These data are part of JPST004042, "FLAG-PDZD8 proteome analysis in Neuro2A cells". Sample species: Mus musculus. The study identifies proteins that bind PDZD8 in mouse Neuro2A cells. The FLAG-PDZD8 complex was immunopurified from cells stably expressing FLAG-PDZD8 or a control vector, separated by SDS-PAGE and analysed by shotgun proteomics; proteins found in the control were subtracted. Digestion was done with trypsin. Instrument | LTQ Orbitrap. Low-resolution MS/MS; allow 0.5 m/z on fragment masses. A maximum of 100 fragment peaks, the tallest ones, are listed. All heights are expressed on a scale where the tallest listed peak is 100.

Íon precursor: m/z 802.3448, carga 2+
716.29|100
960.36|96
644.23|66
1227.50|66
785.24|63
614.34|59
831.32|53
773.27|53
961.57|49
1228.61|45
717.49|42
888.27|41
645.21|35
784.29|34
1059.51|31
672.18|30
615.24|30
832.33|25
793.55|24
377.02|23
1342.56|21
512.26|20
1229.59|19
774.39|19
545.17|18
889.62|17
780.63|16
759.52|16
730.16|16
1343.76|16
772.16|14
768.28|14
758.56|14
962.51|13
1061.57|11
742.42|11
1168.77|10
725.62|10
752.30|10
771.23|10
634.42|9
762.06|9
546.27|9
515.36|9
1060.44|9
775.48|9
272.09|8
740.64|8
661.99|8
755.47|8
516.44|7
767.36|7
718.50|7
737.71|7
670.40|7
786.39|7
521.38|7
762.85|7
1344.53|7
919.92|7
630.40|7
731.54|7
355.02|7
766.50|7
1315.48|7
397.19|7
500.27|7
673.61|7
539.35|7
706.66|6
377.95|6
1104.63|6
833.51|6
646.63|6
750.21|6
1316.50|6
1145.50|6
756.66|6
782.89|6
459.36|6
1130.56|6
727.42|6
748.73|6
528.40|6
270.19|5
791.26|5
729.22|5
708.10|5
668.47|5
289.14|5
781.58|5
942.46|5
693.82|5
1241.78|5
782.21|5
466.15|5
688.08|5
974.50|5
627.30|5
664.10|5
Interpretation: SC(+71.04)DPAVEDPC(+57.02)GLNR
Confidence: good, 90%
Modified residues: propionamide on C2 and carbamidomethylation on C10; Chemical formula: C63H102N20O25S2; Calculated monoisotopic mass: 1602.6766 Da; Mass error: -1.0 ppm; Precursor neutral mass: 1602.675 Da
Peak annotations: 272.09 -> y2-NH3, 289.14 -> y2, 377.02 -> b3, 377.95 -> b3 13C, 459.36 -> y4, 545.17 -> b5, 614.34 -> y11 2+, 644.23 -> b6, 645.21 -> b6 13C, 672.18 -> y12 2+, 716.29 -> y6, 773.27 -> b7, 774.39 -> b7 13C, 793.55 -> parent-H2O 2+, 831.32 -> y7, 832.33 -> y7 13C, 888.27 -> b8, 960.36 -> y8, 1059.51 -> y9, 1060.44 -> y9 13C, 1130.56 -> y10, 1145.50 -> b10, 1227.50 -> y11, 1228.61 -> y11 13C, 1315.48 -> b12, 1316.50 -> b12 13C, 1342.56 -> y12